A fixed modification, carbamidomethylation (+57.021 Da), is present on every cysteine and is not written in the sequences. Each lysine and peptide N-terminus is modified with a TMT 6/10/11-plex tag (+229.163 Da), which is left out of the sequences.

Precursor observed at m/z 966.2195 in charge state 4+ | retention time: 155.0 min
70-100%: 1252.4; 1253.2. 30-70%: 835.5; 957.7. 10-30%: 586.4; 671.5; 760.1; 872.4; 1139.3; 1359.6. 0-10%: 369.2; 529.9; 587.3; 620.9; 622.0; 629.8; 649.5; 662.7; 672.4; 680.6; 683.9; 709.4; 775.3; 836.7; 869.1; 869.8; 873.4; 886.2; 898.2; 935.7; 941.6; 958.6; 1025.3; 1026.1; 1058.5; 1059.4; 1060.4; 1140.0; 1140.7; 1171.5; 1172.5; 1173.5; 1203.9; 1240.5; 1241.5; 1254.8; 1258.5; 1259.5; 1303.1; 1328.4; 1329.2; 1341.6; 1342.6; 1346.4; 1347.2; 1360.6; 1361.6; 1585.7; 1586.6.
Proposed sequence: NDYSYWLSTPEPMPM(ox)SM(ox)APITGENIRPFISR
Confidence in the match: low
Alternative assignments: NDYSYWLSTPEPM(ox)PMSM(ox)APITGENIRPFISR, very low; NDYSYWLSTPEPM(ox)PM(ox)SMAPITGENIRPFISR, very low
Source protein: Collagen alpha-1(IV) chain (COL4A1, P02462)
Taxon: Homo sapiens
Peak assignments (top candidate):
b6 2+	529.9
b7 2+	586.4
y18 3+	683.9
y20 3+	760.1
y22 3+	835.5
y23 3+	869.1
b5	872.4
b5 isotope	873.4
y18 2+	1025.3
b6	1058.5
b6 isotope	1059.4
y20 2+	1139.3
b7	1171.5
b7 isotope	1172.5
y22 2+	1252.4
b21-H2O 2+	1328.4
y24 2+	1346.4
b9	1359.6
b9 isotope	1360.6

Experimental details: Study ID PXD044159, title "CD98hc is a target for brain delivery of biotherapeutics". This sample is of Homo sapiens origin. Digestion was done with trypsin. The spectra come from Orbitrap Fusion, and fragmentation was by CID. MS2 resolution: low (0.5 m/z tolerance).